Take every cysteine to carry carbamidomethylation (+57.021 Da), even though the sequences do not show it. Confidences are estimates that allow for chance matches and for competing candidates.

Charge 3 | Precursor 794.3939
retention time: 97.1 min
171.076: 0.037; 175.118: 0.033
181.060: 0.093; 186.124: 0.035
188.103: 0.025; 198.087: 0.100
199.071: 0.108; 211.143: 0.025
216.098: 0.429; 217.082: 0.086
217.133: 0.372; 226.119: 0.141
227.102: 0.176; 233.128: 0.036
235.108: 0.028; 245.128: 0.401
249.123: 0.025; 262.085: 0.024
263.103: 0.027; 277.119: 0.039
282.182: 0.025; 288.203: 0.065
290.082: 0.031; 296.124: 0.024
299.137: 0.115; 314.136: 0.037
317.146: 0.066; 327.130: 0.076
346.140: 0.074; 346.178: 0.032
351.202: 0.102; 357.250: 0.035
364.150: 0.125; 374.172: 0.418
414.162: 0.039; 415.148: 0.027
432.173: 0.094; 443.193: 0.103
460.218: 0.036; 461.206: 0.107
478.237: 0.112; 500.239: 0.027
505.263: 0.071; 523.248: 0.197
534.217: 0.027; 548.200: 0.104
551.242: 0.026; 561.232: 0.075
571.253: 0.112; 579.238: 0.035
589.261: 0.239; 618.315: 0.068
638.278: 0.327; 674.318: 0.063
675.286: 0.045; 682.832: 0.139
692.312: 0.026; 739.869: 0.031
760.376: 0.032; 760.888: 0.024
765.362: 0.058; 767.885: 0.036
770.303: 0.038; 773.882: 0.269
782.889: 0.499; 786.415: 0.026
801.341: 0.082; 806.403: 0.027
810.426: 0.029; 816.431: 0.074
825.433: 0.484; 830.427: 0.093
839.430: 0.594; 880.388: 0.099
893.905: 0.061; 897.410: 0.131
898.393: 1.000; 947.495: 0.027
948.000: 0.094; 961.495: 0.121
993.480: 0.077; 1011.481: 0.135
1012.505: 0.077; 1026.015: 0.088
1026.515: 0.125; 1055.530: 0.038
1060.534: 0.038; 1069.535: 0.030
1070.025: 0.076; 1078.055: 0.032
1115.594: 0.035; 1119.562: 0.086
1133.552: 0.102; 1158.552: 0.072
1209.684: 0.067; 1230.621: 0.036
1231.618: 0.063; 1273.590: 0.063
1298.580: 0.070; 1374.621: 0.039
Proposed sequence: RPSSRPEAQPEELSIPFESQP
Match confidence: 0.99
Other candidates: none found
Modifications: none; Calculated mass: 2380.1659 Da; Precursor error: -2.5 ppm; Source protein: Small ribosomal subunit protein uS17c (GLYMA_13G357200, A0A0R0GYV0); Precursor neutral mass: 2380.160 Da; Residues the ladder does not order: R1-E7, A8-Q9, P10-E11, L13-S14, P16-F17
Ion assignments: 226.119 -> y2-H2O+, 227.102 -> y2-NH3+, 314.136 -> y3-NH3+, 346.140 -> internal FES-H2O, 364.150 -> internal FES, 374.172 -> internal PFE, 461.206 -> internal PFES, 505.263 -> b9++, 589.261 -> y5-H2O+, 618.315 -> b11++, 674.318 -> b12-NH3++, 682.832 -> b12++, 773.882 -> b14-H2O++, 782.889 -> b14++, 810.426 -> b7+, 830.427 -> b15-H2O++, 839.430 -> b15++, 961.495 -> b17++, 1026.015 -> b18++, 1026.515 -> b18++ M+1, 1060.534 -> b19-H2O++, 1069.535 -> b19++, 1133.552 -> b20++
Likely co-fragmented peptide: TNTDFLPYNGDGFK (2+, m/z 794.87): 216.098 -> b2+, 317.146 -> b3+, 351.202 -> y3+, 432.173 -> b4+, 523.248 -> y5+, 579.238 -> b5+, 897.410 -> y8+

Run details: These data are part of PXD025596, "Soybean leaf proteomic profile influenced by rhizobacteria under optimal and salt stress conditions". The sample was obtained from Glycine max. Sample conditions: material: leaf; setting: growth chamber, vermiculite; time: 28 days after planting. Digestion protease: trypsin. Source instrument: Q Exactive HF.